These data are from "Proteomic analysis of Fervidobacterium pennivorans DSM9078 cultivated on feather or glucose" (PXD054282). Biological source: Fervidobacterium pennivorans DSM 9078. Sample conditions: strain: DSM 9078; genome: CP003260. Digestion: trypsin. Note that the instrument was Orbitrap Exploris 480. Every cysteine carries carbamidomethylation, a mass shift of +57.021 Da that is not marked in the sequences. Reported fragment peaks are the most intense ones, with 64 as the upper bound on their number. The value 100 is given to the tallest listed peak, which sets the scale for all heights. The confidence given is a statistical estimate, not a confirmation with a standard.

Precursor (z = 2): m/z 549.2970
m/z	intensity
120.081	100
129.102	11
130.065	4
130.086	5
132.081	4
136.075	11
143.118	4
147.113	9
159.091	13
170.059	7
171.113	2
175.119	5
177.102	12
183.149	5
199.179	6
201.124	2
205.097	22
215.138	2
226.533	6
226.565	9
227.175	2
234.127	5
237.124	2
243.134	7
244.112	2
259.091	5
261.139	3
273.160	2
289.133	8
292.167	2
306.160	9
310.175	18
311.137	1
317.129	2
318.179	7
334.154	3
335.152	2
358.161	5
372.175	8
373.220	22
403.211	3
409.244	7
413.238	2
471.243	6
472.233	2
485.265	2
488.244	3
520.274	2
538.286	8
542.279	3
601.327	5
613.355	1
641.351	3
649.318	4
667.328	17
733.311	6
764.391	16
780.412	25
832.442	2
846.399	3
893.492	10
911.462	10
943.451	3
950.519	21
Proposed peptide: FGLLEEVYK
Estimated probability: 99%
Modifications: none
Formula: C53H80N10O15
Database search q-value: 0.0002
Protein match: Uncharacterized protein (Ferpe_1044, H9UCA8)
Neutral mass: 1096.579 Da
Labelled peaks:
120.081	100	imm F
129.102	11	y1-18
130.065	4	unknown
130.086	5	y1-17
132.081	4	unknown
136.075	11	imm Y
143.118	4	internal GL-28
147.113	9	y1
159.091	13	unknown
170.059	7	unknown
171.113	2	internal GL
175.119	5	unknown
177.102	12	a2
183.149	5	unknown
199.179	6	internal LL-28
201.124	2	unknown
205.097	22	b2
215.138	2	internal LE-28
226.533	6	unknown
226.565	9	unknown
227.175	2	internal LL
234.127	5	unknown
237.124	2	unknown
243.134	7	internal LE
244.112	2	unknown
259.091	5	internal EE
261.139	3	unknown
273.160	2	unknown
289.133	8	unknown
292.167	2	y2-18
306.160	9	unknown
310.175	18	y2
311.137	1	unknown
317.129	2	unknown
318.179	7	b3
334.154	3	unknown
335.152	2	unknown
358.161	5	internal EEV
372.175	8	internal LEE
373.220	22	unknown
403.211	3	unknown
409.244	7	y3
413.238	2	internal GLLE
471.243	6	internal LEEV
472.233	2	unknown
485.265	2	unknown
488.244	3	unknown
520.274	2	y4-18
538.286	8	y4
542.279	3	unknown
601.327	5	unknown
613.355	1	unknown
641.351	3	unknown
649.318	4	y5-18
667.328	17	y5
733.311	6	unknown
764.391	16	unknown
780.412	25	y6
832.442	2	unknown
846.399	3	unknown
893.492	10	y7
911.462	10	unknown
943.451	3	unknown
950.519	21	y8